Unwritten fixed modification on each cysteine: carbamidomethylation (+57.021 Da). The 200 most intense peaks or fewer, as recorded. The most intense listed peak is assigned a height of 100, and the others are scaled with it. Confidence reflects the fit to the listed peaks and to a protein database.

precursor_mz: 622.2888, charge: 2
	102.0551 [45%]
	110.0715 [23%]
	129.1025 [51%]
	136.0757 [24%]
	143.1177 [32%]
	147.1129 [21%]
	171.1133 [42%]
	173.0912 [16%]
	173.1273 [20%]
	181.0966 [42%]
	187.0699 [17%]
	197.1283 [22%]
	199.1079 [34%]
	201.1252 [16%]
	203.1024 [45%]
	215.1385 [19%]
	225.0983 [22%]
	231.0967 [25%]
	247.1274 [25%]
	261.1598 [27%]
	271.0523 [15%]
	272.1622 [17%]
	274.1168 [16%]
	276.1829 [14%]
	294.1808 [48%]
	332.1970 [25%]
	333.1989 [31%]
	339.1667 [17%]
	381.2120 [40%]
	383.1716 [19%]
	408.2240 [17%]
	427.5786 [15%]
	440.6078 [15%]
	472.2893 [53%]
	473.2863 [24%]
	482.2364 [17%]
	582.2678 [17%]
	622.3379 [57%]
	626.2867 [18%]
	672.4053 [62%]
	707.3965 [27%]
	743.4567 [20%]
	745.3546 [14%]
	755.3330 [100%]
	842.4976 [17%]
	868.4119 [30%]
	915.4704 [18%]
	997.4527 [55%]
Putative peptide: HSSAVSGEIEID [highly likely]
Mods: none
Formula: C51H82N14O22
Precursor mass error: -7.8 ppm
Source protein: Viral coat protein P2 N-terminal domain-containing protein (EAY07_15855, A0AAW4ARE3)
Residues: 149-160
Species: Vibrio anguillarum
Measured neutral mass: 1242.563 Da
Peptide ends: one end was not made by the enzyme
Explained peaks:
m/z 102.0551: immonium E
m/z 110.0715: immonium H
m/z 225.0983: b2
m/z 247.1274: y2
m/z 383.1716: b4
m/z 482.2364: b5
m/z 626.2867: b7
m/z 755.3330: b8
m/z 868.4119: b9
m/z 997.4527: b10

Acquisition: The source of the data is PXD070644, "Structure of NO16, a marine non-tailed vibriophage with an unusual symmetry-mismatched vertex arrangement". The study's record names Vibrio anguillarum and Elsinorevirus NO16. Sample details: strain: NO16; material: purified virions; extract: S-Trap trypsin digestion; genome: MH730557. Cleavage enzyme: trypsin. How were the spectra acquired? On Orbitrap Exploris 240, using HCD.